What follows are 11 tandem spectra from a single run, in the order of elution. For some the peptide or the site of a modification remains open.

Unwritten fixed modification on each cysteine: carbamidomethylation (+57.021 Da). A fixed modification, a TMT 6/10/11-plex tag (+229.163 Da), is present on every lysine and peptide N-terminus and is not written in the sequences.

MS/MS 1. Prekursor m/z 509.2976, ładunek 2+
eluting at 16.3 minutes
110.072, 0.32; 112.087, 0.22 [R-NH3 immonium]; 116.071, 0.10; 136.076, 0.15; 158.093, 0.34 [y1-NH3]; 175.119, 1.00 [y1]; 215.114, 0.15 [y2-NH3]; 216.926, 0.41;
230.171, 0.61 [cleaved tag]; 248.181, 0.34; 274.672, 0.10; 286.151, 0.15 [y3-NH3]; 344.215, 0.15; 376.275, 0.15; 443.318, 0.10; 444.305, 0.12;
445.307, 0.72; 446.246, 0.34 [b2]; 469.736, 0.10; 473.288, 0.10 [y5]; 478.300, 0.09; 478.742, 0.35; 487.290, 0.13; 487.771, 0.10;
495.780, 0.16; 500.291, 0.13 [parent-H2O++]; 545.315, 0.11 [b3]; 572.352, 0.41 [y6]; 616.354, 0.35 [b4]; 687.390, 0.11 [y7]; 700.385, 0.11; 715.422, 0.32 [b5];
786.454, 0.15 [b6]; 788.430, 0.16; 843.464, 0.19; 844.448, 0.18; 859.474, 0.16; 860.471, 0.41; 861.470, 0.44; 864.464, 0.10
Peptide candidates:
1) TDVAVAGR (99%)
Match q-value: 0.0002 | Protein: PML nuclear body scaffold (Pml, F1M589) | Taxon: Rattus norvegicus | Order taken from the database: none

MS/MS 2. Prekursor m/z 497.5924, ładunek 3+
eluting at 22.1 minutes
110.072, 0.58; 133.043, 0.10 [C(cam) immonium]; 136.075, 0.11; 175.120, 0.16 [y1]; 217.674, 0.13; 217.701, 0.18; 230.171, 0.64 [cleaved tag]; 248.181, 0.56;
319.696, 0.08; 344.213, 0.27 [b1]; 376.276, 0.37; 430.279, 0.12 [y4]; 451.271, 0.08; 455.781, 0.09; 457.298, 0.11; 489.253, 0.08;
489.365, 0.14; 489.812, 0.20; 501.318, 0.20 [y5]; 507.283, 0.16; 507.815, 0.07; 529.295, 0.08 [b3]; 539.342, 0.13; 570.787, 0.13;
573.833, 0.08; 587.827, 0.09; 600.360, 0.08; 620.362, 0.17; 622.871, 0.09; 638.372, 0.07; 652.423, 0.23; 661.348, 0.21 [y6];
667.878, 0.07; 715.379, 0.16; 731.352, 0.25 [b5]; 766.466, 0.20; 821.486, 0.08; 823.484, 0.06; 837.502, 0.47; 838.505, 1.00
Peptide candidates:
1) NANSDVCAAALR (99%)
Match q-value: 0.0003 | Protein: Proline-, glutamic acid- and leucine-rich protein 1 (Pelp1, A0A0G2JSQ9) | Taxon: Rattus norvegicus | Order taken from the database: A2-N3, S4-D5, A9-L11

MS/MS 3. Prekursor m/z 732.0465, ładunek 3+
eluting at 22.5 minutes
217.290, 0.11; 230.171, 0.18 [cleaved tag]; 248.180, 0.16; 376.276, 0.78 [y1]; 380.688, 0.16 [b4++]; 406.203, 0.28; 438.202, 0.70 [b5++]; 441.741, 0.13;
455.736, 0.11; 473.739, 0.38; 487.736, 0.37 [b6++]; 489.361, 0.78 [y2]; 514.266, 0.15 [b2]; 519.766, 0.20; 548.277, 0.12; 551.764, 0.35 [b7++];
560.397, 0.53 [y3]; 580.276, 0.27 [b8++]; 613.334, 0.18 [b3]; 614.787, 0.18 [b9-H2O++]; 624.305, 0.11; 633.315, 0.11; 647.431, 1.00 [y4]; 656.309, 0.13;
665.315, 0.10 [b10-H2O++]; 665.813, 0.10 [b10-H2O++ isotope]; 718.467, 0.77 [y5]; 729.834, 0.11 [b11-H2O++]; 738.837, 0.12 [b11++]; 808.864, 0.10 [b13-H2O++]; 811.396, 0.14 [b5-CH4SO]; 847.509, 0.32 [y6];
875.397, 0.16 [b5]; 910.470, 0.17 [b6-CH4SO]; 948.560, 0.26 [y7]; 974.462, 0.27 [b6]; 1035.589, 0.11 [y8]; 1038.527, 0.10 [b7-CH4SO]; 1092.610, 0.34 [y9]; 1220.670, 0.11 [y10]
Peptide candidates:
1) M(ox)HVM(ox)DVQGSTEASAIK (99%)
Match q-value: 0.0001 | Protein: Protein disulfide-isomerase A4 (Pdia4, P38659) | Taxon: Rattus norvegicus | Order taken from the database: M1-H2

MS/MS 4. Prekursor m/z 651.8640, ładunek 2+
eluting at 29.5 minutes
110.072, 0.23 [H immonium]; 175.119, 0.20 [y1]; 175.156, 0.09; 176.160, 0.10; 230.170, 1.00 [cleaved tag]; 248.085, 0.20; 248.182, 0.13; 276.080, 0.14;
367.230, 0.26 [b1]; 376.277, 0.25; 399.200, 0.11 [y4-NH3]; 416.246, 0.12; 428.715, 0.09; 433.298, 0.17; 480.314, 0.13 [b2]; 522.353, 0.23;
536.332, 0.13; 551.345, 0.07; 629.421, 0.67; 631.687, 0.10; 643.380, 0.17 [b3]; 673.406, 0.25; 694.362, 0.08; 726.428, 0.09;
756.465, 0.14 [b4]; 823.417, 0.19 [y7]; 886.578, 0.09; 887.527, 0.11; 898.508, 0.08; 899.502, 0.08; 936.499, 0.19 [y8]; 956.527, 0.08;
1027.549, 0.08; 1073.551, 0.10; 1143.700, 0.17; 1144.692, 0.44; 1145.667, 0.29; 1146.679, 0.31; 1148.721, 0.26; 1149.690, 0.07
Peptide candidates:
1) HIYLMPSGR (99%)
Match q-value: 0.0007 | Protein: Aspartate aminotransferase, cytoplasmic (Got1, P13221) | Taxon: Rattus norvegicus | Order taken from the database: M5-G8

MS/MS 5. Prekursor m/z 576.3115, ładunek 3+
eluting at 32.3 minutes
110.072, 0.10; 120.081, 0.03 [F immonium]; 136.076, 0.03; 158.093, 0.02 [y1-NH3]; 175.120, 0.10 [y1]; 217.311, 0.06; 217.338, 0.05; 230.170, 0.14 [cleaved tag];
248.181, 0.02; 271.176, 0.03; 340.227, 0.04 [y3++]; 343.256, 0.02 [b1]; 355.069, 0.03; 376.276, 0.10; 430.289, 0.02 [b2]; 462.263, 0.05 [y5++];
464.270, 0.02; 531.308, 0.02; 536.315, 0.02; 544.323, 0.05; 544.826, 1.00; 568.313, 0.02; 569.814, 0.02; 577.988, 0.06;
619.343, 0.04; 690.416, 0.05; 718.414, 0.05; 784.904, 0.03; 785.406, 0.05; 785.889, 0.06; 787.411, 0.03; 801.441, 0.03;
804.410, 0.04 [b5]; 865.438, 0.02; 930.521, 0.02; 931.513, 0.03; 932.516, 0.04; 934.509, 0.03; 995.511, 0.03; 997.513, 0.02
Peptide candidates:
1) ISVCDEDKFR (90%)
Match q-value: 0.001 | Protein: Double C2-like domain-containing protein beta (Doc2b, P70610) | Taxon: Rattus norvegicus | Order taken from the database: V3-D5, E6-D7, K8-F9

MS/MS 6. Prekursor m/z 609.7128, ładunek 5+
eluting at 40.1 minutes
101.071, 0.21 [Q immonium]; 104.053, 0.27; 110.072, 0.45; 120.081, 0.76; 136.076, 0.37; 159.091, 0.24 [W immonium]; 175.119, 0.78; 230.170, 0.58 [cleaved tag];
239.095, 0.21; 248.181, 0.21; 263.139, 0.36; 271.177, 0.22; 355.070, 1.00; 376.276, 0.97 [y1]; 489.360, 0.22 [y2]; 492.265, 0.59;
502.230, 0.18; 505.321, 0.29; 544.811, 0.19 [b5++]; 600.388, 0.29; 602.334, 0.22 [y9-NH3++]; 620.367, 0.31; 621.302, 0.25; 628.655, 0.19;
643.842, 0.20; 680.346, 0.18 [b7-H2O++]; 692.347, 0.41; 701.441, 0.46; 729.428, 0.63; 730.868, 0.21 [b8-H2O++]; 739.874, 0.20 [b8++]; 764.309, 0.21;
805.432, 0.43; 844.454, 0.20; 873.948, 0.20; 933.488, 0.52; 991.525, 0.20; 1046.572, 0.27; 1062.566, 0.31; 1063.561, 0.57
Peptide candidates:
1) KEGEWECTVCSVQNESSSLK (60%)

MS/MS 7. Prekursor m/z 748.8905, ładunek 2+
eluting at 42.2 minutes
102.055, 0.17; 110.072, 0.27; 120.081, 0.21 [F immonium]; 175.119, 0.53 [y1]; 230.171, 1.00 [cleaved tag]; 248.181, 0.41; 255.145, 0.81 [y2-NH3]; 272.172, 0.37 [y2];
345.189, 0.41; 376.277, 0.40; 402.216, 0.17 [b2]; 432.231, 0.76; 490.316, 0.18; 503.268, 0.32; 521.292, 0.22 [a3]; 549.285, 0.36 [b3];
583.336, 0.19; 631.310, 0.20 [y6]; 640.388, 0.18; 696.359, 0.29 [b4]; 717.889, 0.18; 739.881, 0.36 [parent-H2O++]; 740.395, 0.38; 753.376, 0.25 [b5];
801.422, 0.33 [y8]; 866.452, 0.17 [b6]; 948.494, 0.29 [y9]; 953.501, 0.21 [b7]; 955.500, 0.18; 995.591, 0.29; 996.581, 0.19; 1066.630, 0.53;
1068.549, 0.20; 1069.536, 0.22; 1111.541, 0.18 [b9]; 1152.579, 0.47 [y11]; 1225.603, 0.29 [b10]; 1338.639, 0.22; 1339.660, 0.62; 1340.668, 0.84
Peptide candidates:
1) DGFFGLSASNPR (99%)
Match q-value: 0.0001 | Protein: Laminin subunit beta-2 (Lamb2, P15800) | Taxon: Rattus norvegicus | Order taken from the database: A8-S9

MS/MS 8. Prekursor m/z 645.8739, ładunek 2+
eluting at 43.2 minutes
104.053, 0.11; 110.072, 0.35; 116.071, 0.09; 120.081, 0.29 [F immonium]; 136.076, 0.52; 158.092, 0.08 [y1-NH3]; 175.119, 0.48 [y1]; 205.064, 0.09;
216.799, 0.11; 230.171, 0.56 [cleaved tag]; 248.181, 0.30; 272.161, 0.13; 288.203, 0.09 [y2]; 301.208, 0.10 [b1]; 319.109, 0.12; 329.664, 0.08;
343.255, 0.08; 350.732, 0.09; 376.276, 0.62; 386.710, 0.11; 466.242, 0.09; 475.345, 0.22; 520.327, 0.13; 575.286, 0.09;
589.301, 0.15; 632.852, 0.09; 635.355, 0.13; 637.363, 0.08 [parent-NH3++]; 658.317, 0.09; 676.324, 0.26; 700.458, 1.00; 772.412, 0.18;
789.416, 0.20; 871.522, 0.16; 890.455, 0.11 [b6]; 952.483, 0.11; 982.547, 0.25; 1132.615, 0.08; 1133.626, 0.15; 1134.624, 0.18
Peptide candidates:
1) AENFQALLR (99%)
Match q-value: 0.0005 | Protein: Structure-specific endonuclease subunit SLX4 (Slx4, F1LU18) | Taxon: Rattus norvegicus | Order taken from the database: E2-A6

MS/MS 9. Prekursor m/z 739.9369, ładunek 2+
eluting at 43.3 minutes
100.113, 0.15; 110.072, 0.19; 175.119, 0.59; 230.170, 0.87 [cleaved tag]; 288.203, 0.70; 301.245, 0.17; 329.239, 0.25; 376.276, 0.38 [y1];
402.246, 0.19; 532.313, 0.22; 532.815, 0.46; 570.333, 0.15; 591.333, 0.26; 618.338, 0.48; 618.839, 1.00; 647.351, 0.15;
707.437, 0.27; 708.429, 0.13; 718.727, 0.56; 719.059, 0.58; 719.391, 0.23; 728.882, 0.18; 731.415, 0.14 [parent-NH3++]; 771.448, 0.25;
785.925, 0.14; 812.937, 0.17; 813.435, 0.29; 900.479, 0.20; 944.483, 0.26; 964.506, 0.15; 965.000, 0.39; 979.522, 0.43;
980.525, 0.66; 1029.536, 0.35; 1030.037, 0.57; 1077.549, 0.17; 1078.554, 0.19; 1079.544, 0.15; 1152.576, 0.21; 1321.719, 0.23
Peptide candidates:
1) QDFQELIK (60%)

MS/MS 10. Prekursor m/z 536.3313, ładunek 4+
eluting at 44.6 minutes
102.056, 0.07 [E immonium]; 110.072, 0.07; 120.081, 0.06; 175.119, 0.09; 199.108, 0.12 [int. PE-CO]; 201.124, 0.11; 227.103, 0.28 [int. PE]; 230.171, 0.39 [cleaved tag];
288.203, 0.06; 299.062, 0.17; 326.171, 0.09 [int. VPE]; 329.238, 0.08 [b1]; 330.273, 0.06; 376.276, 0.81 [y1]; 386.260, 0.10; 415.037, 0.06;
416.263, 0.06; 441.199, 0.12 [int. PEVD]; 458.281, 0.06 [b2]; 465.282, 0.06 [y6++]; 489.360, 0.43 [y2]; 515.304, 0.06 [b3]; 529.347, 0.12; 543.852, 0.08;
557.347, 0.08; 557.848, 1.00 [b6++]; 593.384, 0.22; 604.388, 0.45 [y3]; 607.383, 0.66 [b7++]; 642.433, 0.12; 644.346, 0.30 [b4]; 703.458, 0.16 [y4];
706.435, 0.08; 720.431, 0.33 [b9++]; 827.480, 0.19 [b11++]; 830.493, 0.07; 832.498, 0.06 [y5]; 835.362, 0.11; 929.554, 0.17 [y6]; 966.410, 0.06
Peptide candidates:
1) VEGEIKVPEVDIK (99%)
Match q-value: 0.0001 | Order taken from the database: I5-K6

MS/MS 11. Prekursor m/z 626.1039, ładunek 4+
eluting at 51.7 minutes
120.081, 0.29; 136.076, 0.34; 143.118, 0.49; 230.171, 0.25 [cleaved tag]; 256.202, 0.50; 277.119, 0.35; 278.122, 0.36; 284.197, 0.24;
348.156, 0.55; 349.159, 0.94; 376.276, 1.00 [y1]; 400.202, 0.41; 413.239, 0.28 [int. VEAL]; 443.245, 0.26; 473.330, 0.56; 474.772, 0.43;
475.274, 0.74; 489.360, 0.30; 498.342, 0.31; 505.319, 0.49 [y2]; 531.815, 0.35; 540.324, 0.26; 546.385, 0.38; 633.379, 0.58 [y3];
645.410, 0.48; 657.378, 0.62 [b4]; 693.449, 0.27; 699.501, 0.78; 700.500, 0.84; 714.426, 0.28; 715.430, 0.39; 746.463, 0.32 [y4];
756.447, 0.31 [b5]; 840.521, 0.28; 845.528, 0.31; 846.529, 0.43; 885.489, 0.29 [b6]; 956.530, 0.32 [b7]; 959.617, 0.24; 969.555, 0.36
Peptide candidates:
1) LEGQVEALSLEASQALQEK (90%)
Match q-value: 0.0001 | Protein: Golgin A3 (Golga3, D3ZLD5) | Taxon: Rattus norvegicus | Order taken from the database: L1-Q4, L8-A15

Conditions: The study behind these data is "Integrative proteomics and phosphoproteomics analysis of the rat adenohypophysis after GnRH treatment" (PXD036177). The biological source of the sample is Rattus norvegicus. Experimental condition: material: adenohypophysis; multiplexed conditions: negative control and GnRH (gonadorelin) treated. The digesting enzyme was trypsin. MS2 spectra: HCD, acquired on Q Exactive HF.